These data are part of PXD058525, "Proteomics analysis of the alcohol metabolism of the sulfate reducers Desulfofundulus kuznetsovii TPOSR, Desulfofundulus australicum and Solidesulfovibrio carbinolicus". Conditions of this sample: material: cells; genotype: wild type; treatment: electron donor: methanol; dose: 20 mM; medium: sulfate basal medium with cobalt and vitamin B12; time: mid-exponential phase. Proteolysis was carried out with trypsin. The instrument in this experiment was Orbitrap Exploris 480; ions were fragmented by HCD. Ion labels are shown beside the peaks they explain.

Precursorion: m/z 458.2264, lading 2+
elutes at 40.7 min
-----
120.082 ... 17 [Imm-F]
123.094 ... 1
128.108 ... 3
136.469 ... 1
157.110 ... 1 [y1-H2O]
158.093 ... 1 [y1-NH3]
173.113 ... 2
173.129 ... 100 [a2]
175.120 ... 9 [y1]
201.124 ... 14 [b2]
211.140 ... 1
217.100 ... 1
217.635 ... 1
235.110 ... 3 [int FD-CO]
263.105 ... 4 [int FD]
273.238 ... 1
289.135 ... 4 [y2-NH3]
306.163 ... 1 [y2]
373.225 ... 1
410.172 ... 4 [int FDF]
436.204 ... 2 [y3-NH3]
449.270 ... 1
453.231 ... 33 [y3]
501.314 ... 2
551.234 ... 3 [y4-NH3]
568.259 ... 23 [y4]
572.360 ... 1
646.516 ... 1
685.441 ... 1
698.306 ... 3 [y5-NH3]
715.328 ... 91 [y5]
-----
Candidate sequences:
* SIFDFMR - 0.99
Molecular formula: C42H62N10O11S | Calculated monoisotopic mass: 914.4320 Da | Precursor error: +6.8 ppm | Intensity explained: 94% | Cleavages seen: 5 of 6 | From protein: Periplasmic chaperone PpiD (C3Y92_03140, A0A4P6HMG5) | Measured neutral mass: 914.438 Da